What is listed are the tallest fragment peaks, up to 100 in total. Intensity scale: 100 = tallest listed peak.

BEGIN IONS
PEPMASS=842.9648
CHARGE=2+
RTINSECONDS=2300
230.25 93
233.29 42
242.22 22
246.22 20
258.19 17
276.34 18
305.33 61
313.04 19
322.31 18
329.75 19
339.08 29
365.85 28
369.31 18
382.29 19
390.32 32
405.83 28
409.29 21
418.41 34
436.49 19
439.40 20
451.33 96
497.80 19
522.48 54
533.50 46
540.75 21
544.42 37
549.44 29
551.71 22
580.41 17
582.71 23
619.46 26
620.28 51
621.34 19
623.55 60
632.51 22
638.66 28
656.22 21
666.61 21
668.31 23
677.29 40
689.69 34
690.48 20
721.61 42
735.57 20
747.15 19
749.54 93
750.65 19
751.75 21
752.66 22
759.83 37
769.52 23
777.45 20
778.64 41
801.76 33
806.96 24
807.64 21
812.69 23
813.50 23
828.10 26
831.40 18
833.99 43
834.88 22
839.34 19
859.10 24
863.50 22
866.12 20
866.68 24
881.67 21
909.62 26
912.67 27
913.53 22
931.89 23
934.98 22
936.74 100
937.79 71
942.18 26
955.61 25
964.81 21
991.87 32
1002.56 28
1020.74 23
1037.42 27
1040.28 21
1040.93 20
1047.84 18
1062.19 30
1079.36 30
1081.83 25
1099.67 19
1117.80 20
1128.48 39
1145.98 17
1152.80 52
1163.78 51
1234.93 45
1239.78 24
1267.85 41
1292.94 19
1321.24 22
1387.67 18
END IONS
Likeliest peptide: (tmtpro)-LDSEPSETAK(tmtpro) 99%
Intensity explained: 28% | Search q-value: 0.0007 | From protein: Capping protein-inhibiting regulator of actin dynamics (Cracd, Q5PR69) | Protein positions: 1058-1067 | Protein's organism: Mus musculus | Precursor neutral mass: 1683.915 Da
Peak annotations:
390.32,a1
418.41,b1
451.33,y1
522.48,y2
533.50,b2
623.55,y3
735.57,y4-17
749.54,b4
750.65,b4 isotope
752.66,y4
833.99,precursor-18^2+
936.74,y6
937.79,y6 isotope
1152.80,y8
1163.78,b8
1267.85,y9

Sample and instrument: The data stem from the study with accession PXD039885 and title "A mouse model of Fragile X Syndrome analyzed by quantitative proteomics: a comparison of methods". Sample origin: Mus musculus. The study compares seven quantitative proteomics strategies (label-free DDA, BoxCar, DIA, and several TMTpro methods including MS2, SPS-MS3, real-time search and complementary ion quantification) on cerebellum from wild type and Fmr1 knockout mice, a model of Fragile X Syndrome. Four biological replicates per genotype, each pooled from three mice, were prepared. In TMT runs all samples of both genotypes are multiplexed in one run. Recorded for this sample: material: cerebellum; tmt mix: wild type and Fmr1 knockout. The peptides come from proteins digested with trypsin. Fragment spectra were generated by HCD and measured on Orbitrap Eclipse. MS2 resolution: low (0.5 m/z tolerance).